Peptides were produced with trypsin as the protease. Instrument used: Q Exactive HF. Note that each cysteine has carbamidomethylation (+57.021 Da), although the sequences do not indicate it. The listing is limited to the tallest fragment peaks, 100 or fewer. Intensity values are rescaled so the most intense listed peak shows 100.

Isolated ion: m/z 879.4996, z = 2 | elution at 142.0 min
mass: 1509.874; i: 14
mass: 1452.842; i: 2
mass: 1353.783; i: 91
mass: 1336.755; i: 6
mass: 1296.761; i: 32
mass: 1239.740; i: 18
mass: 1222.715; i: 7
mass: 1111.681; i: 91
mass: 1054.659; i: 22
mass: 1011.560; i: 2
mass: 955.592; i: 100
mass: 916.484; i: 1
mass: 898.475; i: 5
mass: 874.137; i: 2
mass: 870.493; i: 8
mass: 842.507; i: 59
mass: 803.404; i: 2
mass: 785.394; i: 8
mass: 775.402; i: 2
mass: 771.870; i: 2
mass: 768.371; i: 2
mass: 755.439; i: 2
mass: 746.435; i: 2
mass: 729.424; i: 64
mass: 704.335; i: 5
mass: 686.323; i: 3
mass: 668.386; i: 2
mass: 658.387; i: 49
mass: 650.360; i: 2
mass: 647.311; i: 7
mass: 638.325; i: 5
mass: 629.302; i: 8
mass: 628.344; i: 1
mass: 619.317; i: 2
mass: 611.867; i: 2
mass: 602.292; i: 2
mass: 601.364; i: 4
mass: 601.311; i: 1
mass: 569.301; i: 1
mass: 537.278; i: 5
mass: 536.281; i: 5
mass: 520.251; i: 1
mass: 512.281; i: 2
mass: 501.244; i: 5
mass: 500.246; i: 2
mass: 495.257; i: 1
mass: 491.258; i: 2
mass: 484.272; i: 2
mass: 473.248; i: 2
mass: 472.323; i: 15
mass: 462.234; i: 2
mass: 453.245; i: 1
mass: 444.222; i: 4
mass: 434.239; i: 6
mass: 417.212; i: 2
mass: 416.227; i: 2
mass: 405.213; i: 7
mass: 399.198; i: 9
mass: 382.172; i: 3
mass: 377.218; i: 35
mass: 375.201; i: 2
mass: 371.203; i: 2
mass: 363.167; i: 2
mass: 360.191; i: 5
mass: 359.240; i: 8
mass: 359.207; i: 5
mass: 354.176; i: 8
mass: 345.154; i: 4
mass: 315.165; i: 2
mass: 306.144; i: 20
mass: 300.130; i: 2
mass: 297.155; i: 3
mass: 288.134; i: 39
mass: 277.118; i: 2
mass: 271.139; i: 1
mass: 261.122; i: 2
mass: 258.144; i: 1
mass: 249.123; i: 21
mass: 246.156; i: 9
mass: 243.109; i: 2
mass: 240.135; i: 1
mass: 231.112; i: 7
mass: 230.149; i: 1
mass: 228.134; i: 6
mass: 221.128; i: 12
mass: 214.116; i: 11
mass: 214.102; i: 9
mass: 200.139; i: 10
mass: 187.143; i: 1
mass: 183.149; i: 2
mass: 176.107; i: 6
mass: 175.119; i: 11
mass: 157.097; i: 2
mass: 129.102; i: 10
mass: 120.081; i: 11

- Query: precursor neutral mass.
  Neutral mass = 2 × (m/z − 1.00728) = 1756.985 Da.

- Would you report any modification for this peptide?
  Negative.

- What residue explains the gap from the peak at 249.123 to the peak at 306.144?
  Gap 57.021: glycine (G), residue mass 57.021.

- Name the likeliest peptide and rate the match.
  FTGVGGQGVLLAGEILAR
How sure: near certain

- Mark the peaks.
  120.08 -> imm. F | 129.10 -> internal GV-CO | 157.10 -> internal GV | 175.12 -> y(1) | 214.12 -> internal GVG | 221.13 -> a(2) | 231.11 -> b(2)-H2O | 240.14 -> internal TGV-H2O | 243.11 -> internal GGQ | 246.16 -> y(2) | 249.12 -> b(2) | 258.14 -> internal TGV | 271.14 -> internal GVGG | 288.13 -> b(3)-H2O | 300.13 -> internal GGQG | 306.14 -> b(3) | 315.17 -> internal TGVG | 359.24 -> y(3) | 377.22 -> a(4) | 405.21 -> b(4) | 434.24 -> a(5) | 444.22 -> b(5)-H2O | 462.23 -> b(5) | 472.32 -> y(4) | 501.24 -> b(6)-H2O | 601.36 -> y(5) | 619.32 -> a(7) | 629.30 -> b(7)-H2O | 647.31 -> b(7) | 658.39 -> y(6) | 668.39 -> y(14)-H2O^2+ | 686.32 -> b(8)-H2O | 704.34 -> b(8) | 729.42 -> y(7) | 746.44 -> y(16)-H2O^2+ | 755.44 -> y(16)^2+ | 785.39 -> b(9)-H2O | 803.40 -> b(9) | 842.51 -> y(8) | 870.49 -> p-H2O^2+ | 898.48 -> b(10)-H2O | 916.48 -> b(10) | 955.59 -> y(9) | 1011.56 -> b(11)-H2O | 1054.66 -> y(10) | 1111.68 -> y(11) | 1222.72 -> y(12)-NH3 | 1239.74 -> y(12) | 1296.76 -> y(13) | 1336.76 -> y(14)-NH3 | 1353.78 -> y(14) | 1452.84 -> y(15) | 1509.87 -> y(16)

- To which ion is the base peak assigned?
  m/z 955.592 is due to y(9), that is, the last 9 residues (LLAGEILAR), charge 1+.

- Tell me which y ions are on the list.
  y1, y2, y3, y4, y5, y6, y7, y8, y9, y10, y11, y12, y13, y14, y15 and y16.

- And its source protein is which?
  OorC subunit of 2-oxoglutarate:acceptor oxidoreductase (NAMH_1226, B9L5I1, Nautilia profundicola), residues 7 to 24.